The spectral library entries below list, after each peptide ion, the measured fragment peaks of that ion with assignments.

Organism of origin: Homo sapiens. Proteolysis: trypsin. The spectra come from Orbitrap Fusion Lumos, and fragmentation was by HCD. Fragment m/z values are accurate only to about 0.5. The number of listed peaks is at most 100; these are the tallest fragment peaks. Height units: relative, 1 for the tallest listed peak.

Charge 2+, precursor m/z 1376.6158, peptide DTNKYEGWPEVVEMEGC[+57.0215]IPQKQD
126.0; 0.24 / 127.0; 0.05 / 129.1; 0.07 / 138.0; 0.75 / 139.1; 0.06 / 144.1; 0.10 /
167.1; 0.08 / 168.0; 0.38 / 169.1; 0.04 / 175.1; 0.03 / 178.5; 0.03 / 186.2; 0.30 /
187.2; 0.03 / 197.0; 0.06 / 204.1; 1.00 / 205.2; 0.09 / 210.0; 0.03 / 215.0; 0.03 /
226.1; 0.11 / 243.2; 0.04 / 244.1; 0.04 / 274.1; 0.36 / 275.1; 0.05 / 292.2; 0.09 /
293.2; 0.04 / 331.2; 0.04 (b3) / 350.2; 0.03 / 354.2; 0.11 / 366.1; 0.42 / 367.1; 0.09 /
390.2; 0.17 (y3) / 391.2; 0.03 (y3 iso1) / 441.3; 0.03 (b4-18) / 464.3; 0.04 / 482.2; 0.09 / 508.3; 0.03 /
518.1; 0.03 / 528.3; 0.03 / 529.2; 0.03 / 595.4; 0.03 / 598.4; 0.04 (y5-17) / 604.3; 0.03 (b5-18) /
615.3; 0.52 (y5) / 616.4; 0.12 (y5 iso1) / 617.2; 0.03 / 622.4; 0.08 (b5) / 629.1; 0.04 / 657.3; 0.03 /
664.2; 0.05 / 672.2; 0.03 / 721.2; 0.04 / 724.7; 0.03 / 728.4; 0.06 (y6) / 751.4; 0.07 (b6) /
752.3; 0.06 / 763.2; 0.06 / 778.4; 0.07 / 785.7; 0.03 / 791.5; 0.03 (b7-17) / 805.3; 0.03 /
808.5; 0.05 (b7) / 813.9; 0.06 / 837.4; 0.03 / 861.5; 0.05 / 879.1; 0.04 / 924.2; 0.03 /
931.6; 0.04 / 940.3; 0.03 / 945.5; 0.08 (y8) / 946.3; 0.03 / 949.5; 0.04 / 966.5; 0.09 (a8) /
976.5; 0.07 (b8-18) / 977.4; 0.06 / 994.5; 0.18 (b8) / 995.5; 0.08 (b8 iso1) / 1031.4; 0.05 / 1045.4; 0.04 /
1053.5; 0.03 / 1055.4; 0.04 / 1061.7; 0.03 / 1070.6; 0.03 / 1074.4; 0.06 / 1075.9; 0.03 /
1091.5; 0.05 (b9) / 1101.6; 0.04 / 1108.8; 0.03 / 1130.7; 0.03 / 1137.8; 0.03 / 1144.4; 0.03 /
1161.9; 0.03 / 1166.8; 0.03 / 1179.0; 0.03 / 1192.5; 0.03 (a10) / 1205.5; 0.05 (y10) / 1211.8; 0.03 /
1213.7; 0.03 / 1319.6; 0.03 (b11) / 1334.6; 0.04 (y11) / 1434.8; 0.03
Confidence in the match: 99%

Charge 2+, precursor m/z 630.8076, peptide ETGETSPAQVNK
129.1; 0.29 (y1-18) / 130.1; 0.08 / 147.2; 0.21 (y1) / 171.2; 0.08 / 175.1; 0.27 / 185.2; 0.16 /
186.2; 0.14 / 187.1; 0.42 / 195.1; 0.16 / 201.1; 0.09 / 203.1; 0.15 (a2) / 204.1; 0.09 /
213.1; 0.14 (b2-18) / 231.2; 0.16 (b2) / 244.2; 0.23 / 261.2; 0.19 (y2) / 262.1; 0.17 / 270.1; 0.11 (b3-18) /
284.2; 0.19 / 288.2; 0.25 (b3) / 289.2; 0.13 / 297.1; 0.13 / 302.2; 0.08 / 329.0; 0.09 /
343.2; 0.22 (y3-17) / 359.2; 0.10 / 360.2; 0.24 (y3) / 371.2; 0.18 / 384.2; 0.13 / 385.1; 0.08 /
386.1; 0.13 / 387.2; 0.12 / 388.4; 0.12 / 399.1; 0.14 (b4-18) / 401.2; 0.63 / 402.2; 1.00 /
403.2; 0.16 / 412.2; 0.11 / 414.4; 0.08 / 430.2; 0.87 / 431.3; 0.20 / 438.1; 0.08 /
439.3; 0.08 / 446.3; 0.36 / 450.4; 0.12 / 456.3; 0.11 / 471.2; 0.21 (y4-17) / 482.2; 0.14 /
483.3; 0.08 / 484.3; 0.14 / 485.2; 0.12 / 486.7; 0.10 / 487.5; 0.20 / 488.4; 0.10 /
500.3; 0.12 (b5-18) / 501.3; 0.12 / 502.3; 0.11 / 506.8; 0.10 / 510.2; 0.14 / 515.4; 0.09 /
516.4; 0.10 / 517.3; 0.15 / 525.8; 0.10 / 527.1; 0.09 / 541.5; 0.08 / 544.4; 0.16 /
551.2; 0.14 / 552.4; 0.11 / 559.2; 0.11 / 566.3; 0.08 / 568.2; 0.08 / 569.2; 0.15 /
572.9; 0.28 / 573.6; 0.08 / 576.5; 0.09 / 586.4; 0.10 / 587.2; 0.09 / 595.5; 0.08 /
604.0; 0.11 / 612.4; 0.49 / 613.3; 0.70 / 614.3; 0.26 / 621.5; 0.25 / 622.4; 0.10 /
653.1; 0.21 / 653.9; 0.33 / 656.4; 0.87 (y6) / 657.3; 0.24 (y6 iso1) / 687.5; 0.13 / 743.3; 0.53 (y7) /
744.4; 0.22 (y7 iso1) / 764.1; 0.12 / 786.4; 0.09 / 787.4; 0.19 / 788.4; 0.10 / 844.4; 0.46 (y8) /
845.4; 0.16 (y8 iso1) / 973.5; 0.09 (y9) / 1030.6; 0.32 (y10) / 1031.6; 0.16 (y10 iso1)
Confidence in the match: 99%